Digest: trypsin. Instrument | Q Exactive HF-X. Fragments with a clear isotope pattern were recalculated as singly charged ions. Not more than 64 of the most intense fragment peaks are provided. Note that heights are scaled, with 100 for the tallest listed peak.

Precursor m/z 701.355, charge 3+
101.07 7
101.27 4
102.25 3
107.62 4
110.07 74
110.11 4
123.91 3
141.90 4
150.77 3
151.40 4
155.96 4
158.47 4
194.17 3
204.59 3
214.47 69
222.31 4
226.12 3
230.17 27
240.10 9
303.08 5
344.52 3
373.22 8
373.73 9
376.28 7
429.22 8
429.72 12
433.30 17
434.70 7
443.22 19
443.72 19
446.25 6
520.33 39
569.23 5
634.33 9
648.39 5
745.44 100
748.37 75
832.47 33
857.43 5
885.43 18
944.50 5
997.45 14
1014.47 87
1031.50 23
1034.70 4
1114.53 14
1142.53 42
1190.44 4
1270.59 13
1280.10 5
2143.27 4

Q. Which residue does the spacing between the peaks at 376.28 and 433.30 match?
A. Delta = 57.02; match: glycine (G) (residue mass 57.02).

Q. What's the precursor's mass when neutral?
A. Using (m/z − 1.00728) × 3, the mass is 2101.043 Da.

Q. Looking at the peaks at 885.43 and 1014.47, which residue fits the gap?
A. Here the gap is 129.04, a match for glutamate (E) with its residue mass of 129.04.

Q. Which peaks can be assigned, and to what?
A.
ion	m/z
y1	376.28
y2	433.30
y3	520.33
y4	648.39
y5	745.44
y5^2	373.22
y6	832.47
b2	446.25
b4	634.33
b5	748.37
b6	885.43
b6^2	443.22
b7	1014.47
b8	1142.53
b9	1270.59
b6-NH3^2	434.70
b7-NH3	997.45
a6	857.43
a8	1114.53
PQ internal	226.12
Imm-Q	101.07
Imm-H	110.07
intact tag	230.17
b6^2 13C	443.72

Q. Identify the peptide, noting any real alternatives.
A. (+229.16)-SESTNHEQQSPQSGK(+229.16)
Confidence: 99%